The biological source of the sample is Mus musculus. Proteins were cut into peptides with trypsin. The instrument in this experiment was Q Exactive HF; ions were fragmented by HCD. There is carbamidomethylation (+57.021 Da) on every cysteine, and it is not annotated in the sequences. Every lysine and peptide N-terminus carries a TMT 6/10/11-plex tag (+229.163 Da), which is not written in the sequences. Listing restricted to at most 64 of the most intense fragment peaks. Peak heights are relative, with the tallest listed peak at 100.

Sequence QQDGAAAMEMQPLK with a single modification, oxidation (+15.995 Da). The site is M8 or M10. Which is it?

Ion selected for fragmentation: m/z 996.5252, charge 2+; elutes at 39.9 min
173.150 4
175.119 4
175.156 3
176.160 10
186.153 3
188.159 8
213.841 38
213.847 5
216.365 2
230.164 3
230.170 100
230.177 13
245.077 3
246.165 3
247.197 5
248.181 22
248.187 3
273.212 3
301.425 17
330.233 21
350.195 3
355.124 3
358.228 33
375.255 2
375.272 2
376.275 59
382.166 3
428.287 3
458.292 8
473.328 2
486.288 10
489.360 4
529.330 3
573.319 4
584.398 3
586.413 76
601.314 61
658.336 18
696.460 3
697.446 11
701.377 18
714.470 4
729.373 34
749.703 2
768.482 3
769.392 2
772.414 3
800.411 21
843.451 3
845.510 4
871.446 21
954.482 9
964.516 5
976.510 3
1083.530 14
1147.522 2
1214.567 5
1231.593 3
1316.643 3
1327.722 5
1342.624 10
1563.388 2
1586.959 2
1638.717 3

The ion evidence from y5 at 845.510 and b9 at 1147.522 matches a modified M8 and not a modification on M10. The modification lies on M8, hence QQDGAAAM(+15.99)EMQPLK.

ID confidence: almost certain
Interpreted peaks: 230.170 -> intact tag, 586.413 -> y3, 601.314 -> b3, 376.275 -> y1, 729.373 -> b5, 358.228 -> b1, 800.411 -> b6, 330.233 -> a1, 871.446 -> b7, 658.336 -> b4, 701.377 -> a5, 1083.530 -> b9-CH4SO, 697.446 -> y4-NH3, 486.288 -> b2, 1342.624 -> b11-CH4SO, 954.482 -> b8-CH4SO, 458.292 -> a2, 1327.722 -> y11-CH4SO, 964.516 -> prec-CH4SO^2, 1214.567 -> b10-CH4SO, 489.360 -> y2, 573.319 -> a3, 845.510 -> y5, 714.470 -> y4, 843.451 -> a7, 696.460 -> y4-H2O, 772.414 -> a6, 1147.522 -> b9